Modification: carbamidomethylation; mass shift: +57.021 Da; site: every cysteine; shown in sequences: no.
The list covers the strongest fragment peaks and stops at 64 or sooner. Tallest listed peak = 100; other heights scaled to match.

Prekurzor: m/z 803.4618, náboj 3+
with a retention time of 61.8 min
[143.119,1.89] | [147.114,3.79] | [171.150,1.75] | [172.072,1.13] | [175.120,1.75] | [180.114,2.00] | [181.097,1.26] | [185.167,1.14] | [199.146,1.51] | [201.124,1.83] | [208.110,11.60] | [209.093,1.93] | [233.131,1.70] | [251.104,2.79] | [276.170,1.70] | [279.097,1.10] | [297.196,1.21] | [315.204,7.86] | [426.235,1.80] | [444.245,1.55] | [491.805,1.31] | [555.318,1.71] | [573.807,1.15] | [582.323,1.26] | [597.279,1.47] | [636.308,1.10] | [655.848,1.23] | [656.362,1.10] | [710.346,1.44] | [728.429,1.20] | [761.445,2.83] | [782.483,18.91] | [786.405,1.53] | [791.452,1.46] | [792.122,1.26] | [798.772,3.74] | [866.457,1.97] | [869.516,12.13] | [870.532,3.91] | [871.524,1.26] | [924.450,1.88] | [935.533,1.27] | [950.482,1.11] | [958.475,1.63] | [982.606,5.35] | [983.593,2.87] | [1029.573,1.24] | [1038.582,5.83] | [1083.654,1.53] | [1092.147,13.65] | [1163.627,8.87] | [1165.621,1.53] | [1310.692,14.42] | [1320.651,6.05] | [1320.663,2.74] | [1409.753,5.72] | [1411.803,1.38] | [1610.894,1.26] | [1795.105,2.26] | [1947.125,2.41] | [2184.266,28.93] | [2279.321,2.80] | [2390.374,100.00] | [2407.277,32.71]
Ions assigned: 147.114: y1 +K | 315.204: y3 +PA | 444.245: y4 +E | 782.483: y7 +PIK | 869.516: y8 +S | 982.606: y9 +L | 491.805: y9++ | 1795.105: y16 | 1092.147: y19++ +PYQ | 728.429: y19+++ | 201.124: y2-NH3 | 297.196: y3-H2O | 426.235: y4-H2O | 555.318: y5-NH3 | 208.110: b2-H2O | 209.093: b2-NH3 | 597.279: b5-NH3 | 710.346: b6-NH3 | 866.457: b7-NH3 | 1163.627: b10-NH3 | 582.323: b10-NH3++ | 1310.692: b11-NH3 | 655.848: b11-NH3++ | 1409.753: b12-NH3 | 761.445: b13-H2O++ | 1947.125: b17-H2O | 1038.582: b18-H2O++
What it could be:
1. QPPYQLRPSLFVLSPIKEPAK [highly likely, 90%]
Modified residues: none | Error: +0.3 ppm | Intensity explained: 38% | Bond coverage: 8 of 20 | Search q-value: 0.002 | Source protein: Synaptopodin (SYNPO, Q8N3V7) | Position in protein: 806-826

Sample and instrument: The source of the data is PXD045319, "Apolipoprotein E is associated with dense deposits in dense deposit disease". Organism of origin: Homo sapiens. Experimental condition: material: laser-microdissected glomeruli (FFPE kidney biopsy); clinical group: C3 glomerulonephritis. The proteins underwent trypsin digestion.